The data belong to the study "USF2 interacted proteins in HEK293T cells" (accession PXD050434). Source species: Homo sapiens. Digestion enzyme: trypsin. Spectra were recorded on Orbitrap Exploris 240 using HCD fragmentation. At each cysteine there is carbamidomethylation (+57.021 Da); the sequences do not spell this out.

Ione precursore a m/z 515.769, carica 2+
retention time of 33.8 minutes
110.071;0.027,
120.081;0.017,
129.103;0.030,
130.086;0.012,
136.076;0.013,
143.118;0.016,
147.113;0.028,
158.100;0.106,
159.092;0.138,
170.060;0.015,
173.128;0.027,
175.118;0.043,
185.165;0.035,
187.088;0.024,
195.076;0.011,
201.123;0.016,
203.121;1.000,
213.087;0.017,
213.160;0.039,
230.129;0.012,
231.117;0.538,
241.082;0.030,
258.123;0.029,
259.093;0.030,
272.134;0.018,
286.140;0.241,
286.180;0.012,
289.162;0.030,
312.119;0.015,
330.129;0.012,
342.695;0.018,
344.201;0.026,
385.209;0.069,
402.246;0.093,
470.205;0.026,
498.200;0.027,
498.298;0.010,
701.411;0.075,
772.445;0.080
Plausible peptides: {"EEAWLLNR": "very strong, 99%"}
Modified residues: none
Chemical formula: C46H71N13O14
Explained intensity: 21%
Fragment ions: 175.118 is y(1); 289.162 is y(2); 402.246 is y(3); 701.411 is y(5); 772.445 is y(6); 259.093 is b(2); 330.129 is b(3); 272.134 is y(2)-NH3; 498.298 is y(4)-NH3; 342.695 is y(5)-NH3 2+; 241.082 is b(2)-H2O; 312.119 is b(3)-H2O; 498.200 is b(4)-H2O; 159.092 is imm(W)